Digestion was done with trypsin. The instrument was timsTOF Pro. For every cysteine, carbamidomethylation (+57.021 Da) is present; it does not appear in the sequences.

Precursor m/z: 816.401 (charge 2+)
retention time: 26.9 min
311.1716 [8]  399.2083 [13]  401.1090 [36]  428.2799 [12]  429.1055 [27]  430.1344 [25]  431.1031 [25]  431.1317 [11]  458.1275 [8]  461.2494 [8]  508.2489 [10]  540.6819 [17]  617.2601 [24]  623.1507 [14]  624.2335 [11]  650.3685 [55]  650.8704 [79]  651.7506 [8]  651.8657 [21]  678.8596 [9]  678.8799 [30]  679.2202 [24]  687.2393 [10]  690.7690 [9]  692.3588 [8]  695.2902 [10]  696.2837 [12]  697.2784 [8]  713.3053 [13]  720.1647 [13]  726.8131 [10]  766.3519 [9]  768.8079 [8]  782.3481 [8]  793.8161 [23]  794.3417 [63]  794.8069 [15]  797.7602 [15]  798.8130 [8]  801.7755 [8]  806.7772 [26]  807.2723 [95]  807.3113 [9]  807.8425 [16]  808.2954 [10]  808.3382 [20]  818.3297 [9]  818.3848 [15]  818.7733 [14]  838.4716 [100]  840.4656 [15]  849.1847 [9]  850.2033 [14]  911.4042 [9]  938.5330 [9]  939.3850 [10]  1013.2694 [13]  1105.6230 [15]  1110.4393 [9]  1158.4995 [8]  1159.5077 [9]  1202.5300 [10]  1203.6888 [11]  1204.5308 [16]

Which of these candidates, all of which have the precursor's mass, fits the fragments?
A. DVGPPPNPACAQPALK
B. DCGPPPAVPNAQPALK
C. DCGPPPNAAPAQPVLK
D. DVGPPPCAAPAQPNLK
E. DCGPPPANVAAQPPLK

Choice B, DCGPPPAVPNAQPALK.

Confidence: firm, 99%
Assigned peaks: 428.2799 y4 | 430.1344 b4 | 508.2489 internal-PNAQP | 624.2335 b6 | 650.3685 y13++ | 650.8704 y13++ M+1 | 678.8799 y14++ | 766.3519 a8 | 794.3417 b8 | 838.4716 y8 | 1105.6230 y11 | 1204.5308 b12